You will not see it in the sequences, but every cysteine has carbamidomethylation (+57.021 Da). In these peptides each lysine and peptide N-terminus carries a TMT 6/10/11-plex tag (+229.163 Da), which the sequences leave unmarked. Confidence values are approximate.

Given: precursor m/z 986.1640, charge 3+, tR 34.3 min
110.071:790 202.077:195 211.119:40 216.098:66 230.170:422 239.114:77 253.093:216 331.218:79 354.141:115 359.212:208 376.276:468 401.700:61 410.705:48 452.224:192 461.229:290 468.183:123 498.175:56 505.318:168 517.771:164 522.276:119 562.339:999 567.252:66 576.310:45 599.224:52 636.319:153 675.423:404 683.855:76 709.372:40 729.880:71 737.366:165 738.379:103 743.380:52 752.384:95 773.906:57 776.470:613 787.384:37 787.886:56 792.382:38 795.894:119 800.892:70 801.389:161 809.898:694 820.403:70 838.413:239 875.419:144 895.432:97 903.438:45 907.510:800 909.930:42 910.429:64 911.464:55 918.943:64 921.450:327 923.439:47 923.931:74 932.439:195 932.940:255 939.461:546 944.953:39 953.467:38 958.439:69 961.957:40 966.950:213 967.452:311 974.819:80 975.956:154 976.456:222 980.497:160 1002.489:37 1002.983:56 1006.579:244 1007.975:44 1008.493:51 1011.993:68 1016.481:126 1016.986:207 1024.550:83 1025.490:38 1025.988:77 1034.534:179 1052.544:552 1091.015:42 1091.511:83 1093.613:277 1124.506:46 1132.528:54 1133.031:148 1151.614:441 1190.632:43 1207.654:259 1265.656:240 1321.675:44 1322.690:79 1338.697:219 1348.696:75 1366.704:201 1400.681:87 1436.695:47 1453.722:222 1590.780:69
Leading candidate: EYNTTTIVNTHDMNSVMTIGEK
Confidence: 99%
Elemental formula: C120[13C]8H208N30[15N]2O43S2; Calculated mass: 2955.4724 Da; Error: -0.7 ppm; Share of listed intensity explained: 87%; Bonds covered: 21 of 21; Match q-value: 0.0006; Measured neutral mass: 2955.470 Da; Residues the ladder does not order: none
Peak identities:
110.071	H immonium
211.119	TH-28 internal
216.098	NT internal
230.170	intact tag
239.114	TH internal
253.093	HD internal
331.218	a1
354.141	THD internal
359.212	b1
376.276	y1
452.224	VNTH internal
468.183	NTHD internal
498.175	HDMN internal
505.318	y2
522.276	b2
562.339	y3
636.319	b3
675.423	y4
709.372	a4
737.366	b4
743.380	b11-18^2
752.384	b11^2
776.470	y5
787.384	y12-17^2
787.886	y12-17^2 M+1
795.894	y12^2
800.892	b12-18^2
801.389	b12-17^2
809.898	b12^2
820.403	b5-18
838.413	b5
875.419	b13^2
903.438	y14^2
907.510	y6
911.464	a6
921.450	b6-18
923.439	b14-18^2
923.931	b14-17^2
932.439	b14^2
932.940	b14^2 M+1
939.461	b6
966.950	b15-18^2
967.452	b15-17^2
975.956	b15^2
976.456	b15^2 M+1
980.497	precursor-17^3
1006.579	y7
1016.481	b16-18^2
1016.986	b16-17^2
1024.550	a7
1025.490	b16^2
1025.988	b16^2 M+1
1034.534	b7-18
1052.544	b7
1091.015	b17^2
1091.511	b17^2 M+1
1093.613	y8
1132.528	b18-18^2
1133.031	b18-17^2
1151.614	b8
1190.632	y9-17
1207.654	y9
1265.656	b9
1321.675	y10-17
1338.697	y10
1348.696	b10-18
1366.704	b10
1436.695	y11-17
1453.722	y11
1590.780	y12

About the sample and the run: Sample organism: Chryseobacterium sp. P567. The sample: strain: WX1; material: cells; time: 24 h; medium: doxycycline degradation medium. Digested with trypsin. Which instrument and fragmentation? Orbitrap Exploris 480 and HCD.